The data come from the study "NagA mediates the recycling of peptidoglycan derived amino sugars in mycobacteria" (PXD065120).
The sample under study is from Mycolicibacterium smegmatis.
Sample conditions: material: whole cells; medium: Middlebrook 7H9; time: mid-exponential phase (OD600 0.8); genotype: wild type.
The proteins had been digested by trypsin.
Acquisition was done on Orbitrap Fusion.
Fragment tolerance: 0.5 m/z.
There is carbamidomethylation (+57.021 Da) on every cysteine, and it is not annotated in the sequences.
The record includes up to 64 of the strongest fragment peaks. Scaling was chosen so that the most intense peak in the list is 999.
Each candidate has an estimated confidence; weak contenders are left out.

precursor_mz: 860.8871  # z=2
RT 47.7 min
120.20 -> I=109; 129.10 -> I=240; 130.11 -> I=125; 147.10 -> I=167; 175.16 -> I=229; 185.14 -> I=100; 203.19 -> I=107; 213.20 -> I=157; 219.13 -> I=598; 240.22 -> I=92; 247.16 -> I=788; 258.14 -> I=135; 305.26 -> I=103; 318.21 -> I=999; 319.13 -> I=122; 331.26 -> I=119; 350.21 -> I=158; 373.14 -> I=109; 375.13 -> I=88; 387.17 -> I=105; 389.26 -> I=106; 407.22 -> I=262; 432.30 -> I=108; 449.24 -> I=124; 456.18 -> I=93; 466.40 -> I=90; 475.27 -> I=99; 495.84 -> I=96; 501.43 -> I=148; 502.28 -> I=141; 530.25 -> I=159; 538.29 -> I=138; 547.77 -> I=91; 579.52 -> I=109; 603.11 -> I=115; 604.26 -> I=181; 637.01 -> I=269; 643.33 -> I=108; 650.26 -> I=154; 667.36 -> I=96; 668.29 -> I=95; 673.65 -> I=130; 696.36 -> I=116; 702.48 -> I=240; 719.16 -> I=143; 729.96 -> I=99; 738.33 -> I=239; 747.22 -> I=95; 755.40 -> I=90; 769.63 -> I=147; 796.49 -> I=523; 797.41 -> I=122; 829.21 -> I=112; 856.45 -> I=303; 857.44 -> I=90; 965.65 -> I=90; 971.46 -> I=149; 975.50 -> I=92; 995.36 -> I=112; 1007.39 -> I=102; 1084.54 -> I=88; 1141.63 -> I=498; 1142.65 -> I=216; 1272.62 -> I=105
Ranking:
* VFAMMGIDHDEAQEK	0.99
Modifications: none
Monoisotopic mass: 1719.7596 Da
Error: +0.0 ppm
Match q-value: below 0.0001
Observed mass: 1719.760 Da
Order not shown by the fragments: V1-F2, H9-D10, A12-E14
Peak identities:
120.20 -> I=109 Imm-F; 129.10 -> I=240 y1-H2O; 130.11 -> I=125 n/a; 147.10 -> I=167 y1; 175.16 -> I=229 n/a; 185.14 -> I=100 n/a; 203.19 -> I=107 n/a; 213.20 -> I=157 n/a; 219.13 -> I=598 a2; 240.22 -> I=92 n/a; 247.16 -> I=788 b2; 258.14 -> I=135 y2-H2O; 305.26 -> I=103 n/a; 318.21 -> I=999 b3; 319.13 -> I=122 n/a; 331.26 -> I=119 n/a; 350.21 -> I=158 n/a; 373.14 -> I=109 n/a; 375.13 -> I=88 n/a; 387.17 -> I=105 y3-NH3; 389.26 -> I=106 n/a; 407.22 -> I=262 n/a; 432.30 -> I=108 n/a; 449.24 -> I=124 b4; 456.18 -> I=93 n/a; 466.40 -> I=90 n/a; 475.27 -> I=99 y4; 495.84 -> I=96 n/a; 501.43 -> I=148 n/a; 502.28 -> I=141 n/a; 530.25 -> I=159 n/a; 538.29 -> I=138 n/a; 547.77 -> I=91 n/a; 579.52 -> I=109 n/a; 603.11 -> I=115 n/a; 604.26 -> I=181 y5; 637.01 -> I=269 y11++; 643.33 -> I=108 n/a; 650.26 -> I=154 n/a; 667.36 -> I=96 n/a; 668.29 -> I=95 n/a; 673.65 -> I=130 n/a; 696.36 -> I=116 n/a; 702.48 -> I=240 y12++; 719.16 -> I=143 n/a; 729.96 -> I=99 n/a; 738.33 -> I=239 n/a; 747.22 -> I=95 n/a; 755.40 -> I=90 n/a; 769.63 -> I=147 n/a; 796.49 -> I=523 n/a; 797.41 -> I=122 n/a; 829.21 -> I=112 n/a; 856.45 -> I=303 y7; 857.44 -> I=90 y7 isotope; 965.65 -> I=90 n/a; 971.46 -> I=149 y8; 975.50 -> I=92 n/a; 995.36 -> I=112 n/a; 1007.39 -> I=102 n/a; 1084.54 -> I=88 y9; 1141.63 -> I=498 y10; 1142.65 -> I=216 y10 isotope; 1272.62 -> I=105 y11